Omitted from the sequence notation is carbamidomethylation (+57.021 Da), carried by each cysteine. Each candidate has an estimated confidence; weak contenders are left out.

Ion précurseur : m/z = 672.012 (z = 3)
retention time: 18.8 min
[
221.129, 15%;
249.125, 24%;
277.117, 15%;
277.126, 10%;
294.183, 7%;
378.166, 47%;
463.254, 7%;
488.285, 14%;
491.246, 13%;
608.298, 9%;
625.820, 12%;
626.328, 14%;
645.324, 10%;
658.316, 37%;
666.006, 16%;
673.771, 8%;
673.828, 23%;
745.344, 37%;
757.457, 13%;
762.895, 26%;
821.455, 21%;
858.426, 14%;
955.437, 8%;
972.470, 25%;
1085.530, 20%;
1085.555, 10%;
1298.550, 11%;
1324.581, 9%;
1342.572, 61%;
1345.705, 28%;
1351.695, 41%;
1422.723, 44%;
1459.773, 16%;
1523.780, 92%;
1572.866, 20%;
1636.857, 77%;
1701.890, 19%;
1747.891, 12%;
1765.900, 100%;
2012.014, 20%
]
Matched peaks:
221.129,a2
249.125,b2
277.117,int FE
294.183,y2
378.166,b3
463.254,a4
491.246,b4
625.820,y11^2+
645.324,b6-18
666.006,parent-18^3+
757.457,y7-64
821.455,y7
1351.695,y12
1422.723,y13
1459.773,y14-64
1523.780,y14
1572.866,y15-64
1636.857,y15
1701.890,y16-64
1747.891,y16-18
1765.900,y16
Peptide: TFEITATDDAKPM(ox)VLAFK [good, 90%]
Molecular formula: C91H144N20O29S
Monoisotopic mass: 2013.0129 Da
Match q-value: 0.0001
Species: Akkermansia muciniphila

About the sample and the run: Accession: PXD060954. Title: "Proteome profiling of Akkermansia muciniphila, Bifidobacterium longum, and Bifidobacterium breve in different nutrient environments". Sample species: Akkermansia muciniphila ATCC BAA-835. Experimental condition: strain: ATCC BAA-835; treatment: monoculture; medium: BHI base medium; material: cell pellet; time: 24 h. Proteins were proteolysed with trypsin. Instrument: timsTOF Pro.